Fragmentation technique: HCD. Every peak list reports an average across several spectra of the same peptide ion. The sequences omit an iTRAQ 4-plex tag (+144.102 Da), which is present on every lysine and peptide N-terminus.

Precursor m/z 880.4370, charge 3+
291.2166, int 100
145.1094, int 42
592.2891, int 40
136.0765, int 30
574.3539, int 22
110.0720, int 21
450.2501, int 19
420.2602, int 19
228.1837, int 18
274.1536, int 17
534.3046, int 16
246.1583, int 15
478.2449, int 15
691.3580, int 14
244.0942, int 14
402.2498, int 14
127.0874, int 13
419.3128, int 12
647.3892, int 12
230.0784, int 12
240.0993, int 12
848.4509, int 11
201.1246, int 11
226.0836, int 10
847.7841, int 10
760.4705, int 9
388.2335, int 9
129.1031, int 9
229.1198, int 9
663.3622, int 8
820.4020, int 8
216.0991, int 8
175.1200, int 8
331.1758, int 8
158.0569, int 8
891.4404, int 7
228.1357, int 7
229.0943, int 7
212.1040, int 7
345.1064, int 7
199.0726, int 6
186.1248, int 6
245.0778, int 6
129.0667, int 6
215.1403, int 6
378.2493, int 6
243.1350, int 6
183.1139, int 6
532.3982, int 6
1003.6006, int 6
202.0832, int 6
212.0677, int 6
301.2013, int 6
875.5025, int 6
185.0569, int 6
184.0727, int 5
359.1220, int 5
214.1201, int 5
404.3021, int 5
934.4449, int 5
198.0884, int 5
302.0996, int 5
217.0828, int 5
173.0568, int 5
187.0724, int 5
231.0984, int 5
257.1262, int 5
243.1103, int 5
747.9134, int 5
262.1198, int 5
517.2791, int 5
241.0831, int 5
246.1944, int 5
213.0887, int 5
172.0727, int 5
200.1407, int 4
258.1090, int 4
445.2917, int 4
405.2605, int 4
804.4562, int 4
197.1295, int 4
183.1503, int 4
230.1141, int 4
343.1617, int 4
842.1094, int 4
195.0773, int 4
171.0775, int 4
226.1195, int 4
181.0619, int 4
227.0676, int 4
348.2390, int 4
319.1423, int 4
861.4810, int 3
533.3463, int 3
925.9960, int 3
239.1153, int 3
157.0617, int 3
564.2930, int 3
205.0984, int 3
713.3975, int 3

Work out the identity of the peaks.
y(1)	291.22
y(2)	420.26
y(3)	534.30
y(4)	647.39
y(5)	760.47
y(6)	875.50
y(7)++	574.35
y(9)++	713.40
b(1)	274.15
b(2)	331.18
b(3)	478.24
b(4)	592.29
b(5)	691.36
b(6)	820.40
b(7)	934.44
y(2)-H2O	402.25
y(3)-NH3	517.28
y(10)-H3PO4++	747.91
y(11)-H3PO4++	804.46
y(12)-H3PO4++	861.48
y(13)-H3PO4++	926.00
b(13)-H3PO4++	891.44
a(1)	246.16
a(3)	450.25
a(4)	564.29
a(5)	663.36
prec-H3PO4+++	847.78
internal NV-CO	186.12
internal NL-CO	200.14
internal VE-CO	201.12
internal GF	205.10
internal NV	214.12
internal EN-CO	216.10
internal EN-H2O	226.08
internal NL	228.14
internal VE	229.12
internal EN	244.09
internal FN	262.12
internal GFN	319.14
internal NVE	343.16
internal DK	388.23
imm(Y)	136.08
cleaved tag	145.11

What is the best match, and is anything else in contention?
* EGFNVENLS[Phospho]YDKDILNEK	0.99

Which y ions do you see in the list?
y1, y2, y3, y4, y5, y6, y7 and y9.